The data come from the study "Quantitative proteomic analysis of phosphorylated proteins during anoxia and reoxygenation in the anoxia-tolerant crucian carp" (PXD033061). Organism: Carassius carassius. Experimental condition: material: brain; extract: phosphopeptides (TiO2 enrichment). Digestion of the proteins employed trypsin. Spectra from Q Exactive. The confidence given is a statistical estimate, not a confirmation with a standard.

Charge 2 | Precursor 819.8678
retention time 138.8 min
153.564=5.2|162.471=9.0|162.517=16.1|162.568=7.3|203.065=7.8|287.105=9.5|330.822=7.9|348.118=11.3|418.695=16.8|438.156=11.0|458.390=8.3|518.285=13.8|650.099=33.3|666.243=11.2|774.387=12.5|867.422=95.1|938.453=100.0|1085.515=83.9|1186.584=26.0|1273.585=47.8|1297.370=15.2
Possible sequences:
#1 DSYSTFASEFLESR (0.90)
PTMs: none
Formula: C72H103N17O27
Calculated mass: 1637.7209 Da
Mass error: +0.1 ppm
Explained intensity: 68%
Backbone bonds with an ion: 6 of 13
Protein: DOMON domain-containing protein FRRS1L-like (LOC113116637, A0A6P6R4H8)
Measured neutral mass: 1637.721 Da
Residues whose order the peaks leave open: D1-S2, S8-R14
Matched peaks:
153.564=5.2 [n/a]|162.471=9.0 [n/a]|162.517=16.1 [n/a]|162.568=7.3 [n/a]|203.065=7.8 [b2]|287.105=9.5 [n/a]|330.822=7.9 [n/a]|348.118=11.3 [b3-H2O]|418.695=16.8 [n/a]|438.156=11.0 [n/a]|458.390=8.3 [n/a]|518.285=13.8 [n/a]|650.099=33.3 [n/a]|666.243=11.2 [n/a]|774.387=12.5 [n/a]|867.422=95.1 [y7]|938.453=100.0 [y8]|1085.515=83.9 [y9]|1186.584=26.0 [y10]|1273.585=47.8 [y11]|1297.370=15.2 [n/a]